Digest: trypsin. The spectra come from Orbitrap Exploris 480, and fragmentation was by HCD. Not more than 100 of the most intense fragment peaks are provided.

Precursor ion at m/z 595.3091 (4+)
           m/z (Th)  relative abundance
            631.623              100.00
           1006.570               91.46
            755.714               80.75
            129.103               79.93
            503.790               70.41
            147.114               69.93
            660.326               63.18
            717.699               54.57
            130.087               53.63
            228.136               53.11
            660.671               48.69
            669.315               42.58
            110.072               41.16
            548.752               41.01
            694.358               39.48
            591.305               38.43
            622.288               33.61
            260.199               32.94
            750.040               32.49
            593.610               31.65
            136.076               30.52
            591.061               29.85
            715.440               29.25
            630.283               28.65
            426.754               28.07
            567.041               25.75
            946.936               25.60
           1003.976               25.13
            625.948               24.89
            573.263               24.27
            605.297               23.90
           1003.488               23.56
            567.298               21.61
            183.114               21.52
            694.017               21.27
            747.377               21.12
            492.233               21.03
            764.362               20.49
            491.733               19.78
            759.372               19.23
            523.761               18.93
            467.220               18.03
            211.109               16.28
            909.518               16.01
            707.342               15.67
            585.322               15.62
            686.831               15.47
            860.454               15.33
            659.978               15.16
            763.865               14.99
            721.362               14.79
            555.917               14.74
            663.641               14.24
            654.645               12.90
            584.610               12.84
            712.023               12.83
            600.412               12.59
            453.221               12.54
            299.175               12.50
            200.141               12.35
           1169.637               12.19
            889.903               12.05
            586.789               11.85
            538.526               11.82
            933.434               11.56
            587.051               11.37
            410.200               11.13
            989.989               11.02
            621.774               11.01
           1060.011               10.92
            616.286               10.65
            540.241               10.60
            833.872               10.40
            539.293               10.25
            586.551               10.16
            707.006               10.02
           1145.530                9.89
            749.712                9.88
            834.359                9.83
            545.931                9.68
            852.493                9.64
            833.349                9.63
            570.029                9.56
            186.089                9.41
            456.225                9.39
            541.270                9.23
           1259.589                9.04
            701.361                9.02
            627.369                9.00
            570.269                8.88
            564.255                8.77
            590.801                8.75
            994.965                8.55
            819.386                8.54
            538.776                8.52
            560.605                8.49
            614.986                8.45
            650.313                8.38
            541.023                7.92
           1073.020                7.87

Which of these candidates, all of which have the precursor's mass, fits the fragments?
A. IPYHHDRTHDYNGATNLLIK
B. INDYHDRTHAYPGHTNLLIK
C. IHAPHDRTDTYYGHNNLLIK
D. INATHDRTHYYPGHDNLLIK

Which one? D, INATHDRTHYYPGHDNLLIK. Match counts for b and y ions: 12 for A, 13 for B, 12 for C and 28 for D.

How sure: high
Interpreted peaks: y1 (147.11) | y2 (260.20) | y5 (600.41) | y6 (715.44) | y7 (852.49) | y7^2 (426.75) | y8 (909.52) | y9 (1006.57) | y9^2 (503.79) | y10 (1169.64) | y10^2 (585.32) | y16^2 (989.99) | y17^3 (694.02) | y18^3 (717.70) | y18^4 (538.53) | y19^3 (755.71) | y19^4 (567.04) | b2 (228.14) | b3 (299.18) | b9^2 (523.76) | b10^2 (605.30) | b11^2 (686.83) | b13^2 (763.87) | b15^2 (889.90) | b15^3 (593.61) | b16^2 (946.94) | b16^3 (631.62) | b17^2 (1003.49) | b17^3 (669.32) | b18^2 (1060.01) | b18^3 (707.01) | y1-H2O (129.10) | y1-NH3 (130.09) | b2-NH3 (211.11) | b17-NH3^2 (994.97) | a2 (200.14) | prec-H2O^4 (590.80) | prec-NH3^4 (591.06) | int NA (186.09) | H immonium (110.07) | Y immonium (136.08) | y18^4 13C (538.78) | b18^3 13C (707.34) | b13^2 13C (764.36)